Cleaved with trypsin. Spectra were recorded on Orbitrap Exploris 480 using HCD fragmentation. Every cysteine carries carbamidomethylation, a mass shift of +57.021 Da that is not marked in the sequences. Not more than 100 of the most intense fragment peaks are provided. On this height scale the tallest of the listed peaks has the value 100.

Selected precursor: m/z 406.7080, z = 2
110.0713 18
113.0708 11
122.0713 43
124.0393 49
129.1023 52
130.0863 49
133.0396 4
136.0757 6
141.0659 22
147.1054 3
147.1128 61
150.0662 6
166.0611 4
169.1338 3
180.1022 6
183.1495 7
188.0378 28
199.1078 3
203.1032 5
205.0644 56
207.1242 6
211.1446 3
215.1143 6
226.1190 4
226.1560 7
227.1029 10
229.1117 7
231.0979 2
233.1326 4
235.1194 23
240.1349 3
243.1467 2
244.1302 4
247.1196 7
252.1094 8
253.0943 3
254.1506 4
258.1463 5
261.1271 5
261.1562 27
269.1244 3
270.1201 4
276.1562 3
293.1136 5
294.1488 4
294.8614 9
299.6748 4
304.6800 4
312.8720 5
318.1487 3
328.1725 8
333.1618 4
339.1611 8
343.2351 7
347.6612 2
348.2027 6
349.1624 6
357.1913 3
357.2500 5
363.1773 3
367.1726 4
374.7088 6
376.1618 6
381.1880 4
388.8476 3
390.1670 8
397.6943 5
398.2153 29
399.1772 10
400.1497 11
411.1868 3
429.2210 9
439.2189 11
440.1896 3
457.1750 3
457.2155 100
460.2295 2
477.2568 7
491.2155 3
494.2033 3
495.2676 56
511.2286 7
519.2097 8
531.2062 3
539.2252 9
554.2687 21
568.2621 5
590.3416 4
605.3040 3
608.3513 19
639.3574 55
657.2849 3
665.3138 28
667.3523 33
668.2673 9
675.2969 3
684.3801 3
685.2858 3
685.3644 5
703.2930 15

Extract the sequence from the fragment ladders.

The neutral mass of the precursor (m/z 406.7080, 2+) is 811.401 Da.

y ladder, read from the C-terminal end, beginning with water plus a proton (19.018):
y1 147.1128: +128.0950 = K
y2 261.1562: +114.0434 = N
y3 398.2153: +137.0591 = H
y4 495.2676: +97.0523 = P
y5 608.3513: +113.0837 = L/I
MH+ - last y ion: 204.06 = a gap, perhaps G + M(+15.99)

b ladder, starting at 1.007 for a proton, read from the N-terminus:
b2 205.0644: +204.0571 = a gap, perhaps G + M(+15.99)
b3 318.1487: +113.0843 = L/I

Result: [gap 204.0571]LPHNK, incomplete where a mass is shown. L = Leu or Ile.

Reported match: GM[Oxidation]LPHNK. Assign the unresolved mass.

GM[Oxidation] weighs 204.057, for the gap of 204.0571.
Calculated mass 811.401 Da; observed 811.401 Da.

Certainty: 99%
Ions assigned: Imm-H 110.0713, y1-H2O 129.1023, y1-NH3 130.0863, b2-CH4SO 141.0659, y1 147.1128, b2 205.0644, y2-H2O 243.1467, y2-NH3 244.1302, b3-CH4SO 254.1506, y2 261.1562, y5^2 304.6800, b3 318.1487, internal LPH 348.2027, internal PHN 349.1624, parent-CH4SO^2 374.7088, y3-NH3 381.1880, y3 398.2153, y4-H2O 477.2568, y4 495.2676, y5 608.3513